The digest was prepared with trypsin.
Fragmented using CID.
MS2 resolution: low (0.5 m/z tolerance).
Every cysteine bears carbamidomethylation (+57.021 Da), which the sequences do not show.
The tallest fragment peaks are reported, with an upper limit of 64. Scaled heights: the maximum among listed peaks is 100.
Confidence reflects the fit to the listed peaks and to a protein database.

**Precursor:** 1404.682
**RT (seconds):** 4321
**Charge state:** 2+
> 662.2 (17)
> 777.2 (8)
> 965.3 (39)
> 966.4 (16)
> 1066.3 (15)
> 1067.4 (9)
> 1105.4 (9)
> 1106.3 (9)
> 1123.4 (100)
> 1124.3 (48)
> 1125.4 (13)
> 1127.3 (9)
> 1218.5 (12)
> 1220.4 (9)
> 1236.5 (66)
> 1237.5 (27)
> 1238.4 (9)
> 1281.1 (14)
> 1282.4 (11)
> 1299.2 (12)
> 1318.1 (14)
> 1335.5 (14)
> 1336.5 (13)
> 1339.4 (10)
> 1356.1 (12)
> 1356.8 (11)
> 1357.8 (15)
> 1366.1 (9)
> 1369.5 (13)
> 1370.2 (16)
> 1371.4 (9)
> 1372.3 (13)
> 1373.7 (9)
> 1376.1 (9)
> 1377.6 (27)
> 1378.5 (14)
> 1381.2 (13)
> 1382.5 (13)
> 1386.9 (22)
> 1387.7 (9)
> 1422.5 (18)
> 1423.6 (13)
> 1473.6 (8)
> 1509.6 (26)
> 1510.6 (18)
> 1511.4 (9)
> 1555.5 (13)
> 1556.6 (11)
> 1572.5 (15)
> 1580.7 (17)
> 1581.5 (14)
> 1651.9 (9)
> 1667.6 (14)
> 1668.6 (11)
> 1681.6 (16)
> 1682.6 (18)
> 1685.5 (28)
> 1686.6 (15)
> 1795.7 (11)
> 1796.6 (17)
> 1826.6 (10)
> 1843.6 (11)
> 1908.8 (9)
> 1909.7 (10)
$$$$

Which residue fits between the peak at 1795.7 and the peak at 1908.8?
A difference of 113.1 is observed; it matches leucine or isoleucine (L/I), residue mass 113.1.

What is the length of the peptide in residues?
Number of residues: 27.

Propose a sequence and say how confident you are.
VGQAIDSNDLNTASSVLGTSTDTDWIK
Posterior probability: 99%
Next best: none in contention

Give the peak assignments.
y5: 662.2
y6: 777.2
y8: 965.3
y9: 1066.3
y10: 1123.4
y11: 1236.5
y12: 1335.5
y13: 1422.5
y14: 1509.6
y15: 1580.7
y16: 1681.6
y17: 1795.7
y18: 1908.8
b11: 1127.3
b15: 1473.6
b16: 1572.5
b19: 1843.6
y10-H2O: 1105.4
y11-H2O: 1218.5
b13-NH3: 1282.4
b14-NH3: 1369.5
b16-NH3: 1555.5
b17-H2O: 1667.6
y8 isotope: 966.4
y9 isotope: 1067.4
y10 isotope: 1124.3
y11 isotope: 1237.5
y12 isotope: 1336.5
y13 isotope: 1423.6
y14 isotope: 1510.6
b16-NH3 isotope: 1556.6
y15 isotope: 1581.5
b17-H2O isotope: 1668.6
y16 isotope: 1682.6
y18 isotope: 1909.7

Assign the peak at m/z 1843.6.
mz=1843.6; ion=b19; description=the first 19 residues (VGQAIDSNDLNTASSVLGT), charge 1+

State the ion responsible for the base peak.
m/z 1123.4 is identified as y10, representing the last 10 residues (GTSTDTDWIK), charge 1+.

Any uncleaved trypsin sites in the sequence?
Zero missed sites.

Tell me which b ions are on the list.
b11, b15, b16 and b19.